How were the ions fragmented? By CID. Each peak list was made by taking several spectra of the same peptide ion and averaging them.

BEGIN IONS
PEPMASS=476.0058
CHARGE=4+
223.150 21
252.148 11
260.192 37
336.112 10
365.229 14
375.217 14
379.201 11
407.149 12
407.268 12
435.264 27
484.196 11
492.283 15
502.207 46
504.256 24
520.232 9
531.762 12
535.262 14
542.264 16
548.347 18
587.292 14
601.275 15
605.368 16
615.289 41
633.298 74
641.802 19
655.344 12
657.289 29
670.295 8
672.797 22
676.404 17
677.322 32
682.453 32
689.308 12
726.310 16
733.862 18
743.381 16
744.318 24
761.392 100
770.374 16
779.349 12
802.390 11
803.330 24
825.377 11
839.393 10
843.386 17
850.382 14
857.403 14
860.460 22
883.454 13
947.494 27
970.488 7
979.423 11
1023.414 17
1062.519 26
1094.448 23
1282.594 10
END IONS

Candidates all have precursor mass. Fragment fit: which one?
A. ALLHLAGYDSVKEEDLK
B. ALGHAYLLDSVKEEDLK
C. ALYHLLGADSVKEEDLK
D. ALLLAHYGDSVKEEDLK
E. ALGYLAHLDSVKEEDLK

A. The b and y ions that match come to 18 for A, 10 for B, 9 for C, 13 for D and 9 for E.

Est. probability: 99%
Assignments: y2+ +LK = 260.192; y3+ +D = 375.217; y4+ +E = 504.256; y5+ +E = 633.298; y6+ +K = 761.392; y7+ +V = 860.460; y8+ +S = 947.494; y9+ +D = 1062.519; y9++ = 531.762; y11+ +GY = 1282.594; y11++ = 641.802; y12++ +A = 677.322; y13++ +L = 733.862; y14++ +H = 802.390; y14+++ = 535.262; b4+ = 435.264; b5+ +L = 548.347; b7+ +AG = 676.404; y5-H2O+ = 615.289; y6-H2O+ = 743.381; a4+ = 407.268; GYD internal = 336.112; HLAG internal = 379.201; AGYD internal = 407.149; KEED internal = 502.207